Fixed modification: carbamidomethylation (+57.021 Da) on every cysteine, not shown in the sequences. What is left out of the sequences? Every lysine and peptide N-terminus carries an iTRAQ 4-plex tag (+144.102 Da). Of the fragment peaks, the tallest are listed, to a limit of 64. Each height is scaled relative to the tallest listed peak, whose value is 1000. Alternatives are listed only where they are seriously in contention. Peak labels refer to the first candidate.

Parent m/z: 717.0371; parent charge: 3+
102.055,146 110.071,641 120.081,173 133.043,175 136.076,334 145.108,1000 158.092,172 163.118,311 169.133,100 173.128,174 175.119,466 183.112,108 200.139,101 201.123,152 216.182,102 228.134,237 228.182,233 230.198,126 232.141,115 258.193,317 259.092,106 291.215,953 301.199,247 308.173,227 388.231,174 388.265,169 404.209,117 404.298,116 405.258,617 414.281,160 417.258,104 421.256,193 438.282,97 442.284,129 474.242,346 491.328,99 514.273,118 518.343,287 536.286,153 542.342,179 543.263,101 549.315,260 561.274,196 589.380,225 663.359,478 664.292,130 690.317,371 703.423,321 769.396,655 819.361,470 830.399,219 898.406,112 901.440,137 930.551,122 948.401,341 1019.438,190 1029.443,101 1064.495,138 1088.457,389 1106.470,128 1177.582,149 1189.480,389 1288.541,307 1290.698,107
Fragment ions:
291.215 → y1 +K
405.258 → y2 +N
518.343 → y3 +I
589.380 → y4 +A
703.423 → y5 +N
930.551 → y7 +NL
232.141 → b1 +S
474.242 → b4 +GGQ
561.274 → b5 +S
690.317 → b6 +E
819.361 → b7 +E
948.401 → b8 +E
1019.438 → b9 +A
1106.470 → b10 +S
388.231 → y2-NH3
543.263 → b5-H2O
1088.457 → b10-H2O
102.055 → imm E
145.108 → intact tag
Match: SGGQSEEEASINLNAINK
Reliability: 99%
Elemental formula: C83[13C]6H149N25[15N]2O34
Calculated monoisotopic mass: 2148.0902 Da
Explained intensity: 41%
Cleavages seen: 14 of 17
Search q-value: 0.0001
Termini: one end was not made by the enzyme
Order not fixed by the main ion series: G2-Q4, N12-L13

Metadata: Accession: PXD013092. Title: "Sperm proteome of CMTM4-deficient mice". organism=Mus musculus. Experimental condition: material: sperm; itraq mix: Cmtm4 knockout and wild type. The peptides come from proteins digested with trypsin. Recorded on Q Exactive.